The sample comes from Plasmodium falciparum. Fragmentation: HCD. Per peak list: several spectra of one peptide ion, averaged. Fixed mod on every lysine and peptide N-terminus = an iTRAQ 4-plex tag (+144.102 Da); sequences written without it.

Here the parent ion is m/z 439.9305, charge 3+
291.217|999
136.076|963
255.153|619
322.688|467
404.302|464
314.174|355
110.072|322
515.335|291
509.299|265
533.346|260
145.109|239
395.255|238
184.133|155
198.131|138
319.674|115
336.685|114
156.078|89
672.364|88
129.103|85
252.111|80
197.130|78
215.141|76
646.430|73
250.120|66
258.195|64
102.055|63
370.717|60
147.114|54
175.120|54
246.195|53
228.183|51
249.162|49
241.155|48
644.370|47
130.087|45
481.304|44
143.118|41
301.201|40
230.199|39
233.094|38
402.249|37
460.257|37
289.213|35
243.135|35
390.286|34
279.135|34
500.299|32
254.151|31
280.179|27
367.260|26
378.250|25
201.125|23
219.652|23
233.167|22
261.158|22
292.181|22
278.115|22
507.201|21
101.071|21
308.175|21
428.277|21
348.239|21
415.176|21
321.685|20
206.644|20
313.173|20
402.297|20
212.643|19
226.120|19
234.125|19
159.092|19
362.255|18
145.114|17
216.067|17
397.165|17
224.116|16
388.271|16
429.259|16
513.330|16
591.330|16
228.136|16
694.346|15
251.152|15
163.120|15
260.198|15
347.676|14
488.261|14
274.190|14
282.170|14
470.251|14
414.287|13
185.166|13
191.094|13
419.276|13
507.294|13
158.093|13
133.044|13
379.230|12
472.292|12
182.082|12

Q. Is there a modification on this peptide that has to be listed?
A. The answer is no.

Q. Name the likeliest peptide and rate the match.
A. IHNYIELK
Confidence: 0.99

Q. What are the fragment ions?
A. y1+ (291.217) | imm(Y) (136.076) | b3++ (255.153) | y2+ (404.302) | imm(H) (110.072) | y3-H2O+ (515.335) | b3+ (509.299) | y3+ (533.346) | cleaved tag (145.109) | b2+ (395.255) | b2++ (198.131) | b4++ (336.685) | b4+ (672.364) | int HN (252.111) | int IE-CO (215.141) | y4+ (646.430) | int NY-CO (250.120) | b1+ (258.195) | imm(E) (102.055) | a4+ (644.370) | a3+ (481.304) | a1+ (230.199) | int IE (243.135) | a2+ (367.260) | int NY (278.115) | int HNY (415.176) | int HN-CO (224.116) | y1-NH3+ (274.190)

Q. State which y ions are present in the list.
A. y1, y2, y3 and y4.

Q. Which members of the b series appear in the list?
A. b1, b2, b3 and b4.

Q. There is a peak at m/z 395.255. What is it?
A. Peak at m/z 395.255, assigned b2+: the first 2 residues (IH), charge 1+.